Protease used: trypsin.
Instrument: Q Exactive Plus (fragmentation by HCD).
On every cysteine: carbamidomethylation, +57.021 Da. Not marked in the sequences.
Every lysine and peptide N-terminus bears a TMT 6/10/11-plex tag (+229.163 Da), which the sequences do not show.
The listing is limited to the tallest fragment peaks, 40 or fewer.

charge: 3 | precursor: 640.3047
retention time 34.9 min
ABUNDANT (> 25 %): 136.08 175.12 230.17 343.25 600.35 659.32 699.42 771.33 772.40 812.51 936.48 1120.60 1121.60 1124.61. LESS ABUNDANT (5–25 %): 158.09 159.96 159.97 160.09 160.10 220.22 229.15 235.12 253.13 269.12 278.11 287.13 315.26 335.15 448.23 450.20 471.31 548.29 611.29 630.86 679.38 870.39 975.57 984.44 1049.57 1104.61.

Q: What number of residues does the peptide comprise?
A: A total of 13 residues.

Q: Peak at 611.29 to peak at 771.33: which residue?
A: The gap equals 160.04 and corresponds to cysteine (C) with carbamidomethylation, which has a residue mass of 160.03.

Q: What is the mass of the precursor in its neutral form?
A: 1917.892 Da, from (m/z − 1.00728) × 3.

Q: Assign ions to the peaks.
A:
ion	m/z
y1	175.12
y2	335.15
y3	448.23
y4	611.29
y5	771.33
y6	870.39
y7	984.44
b4	659.32
b5	772.40
y1-NH3	158.09
internal YN	278.11
immonium Y	136.08
cleaved tag	230.17

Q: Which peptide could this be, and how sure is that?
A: EDGQLYNVCYLCR [0.99]
Likely also present: LGAEVLYER, 2+, precursor 639.87. Ions: b3 471.31, b4 600.35, y5 679.38, b5 699.42, b6 812.51, y8 936.48, b7 975.57, b8 1104.61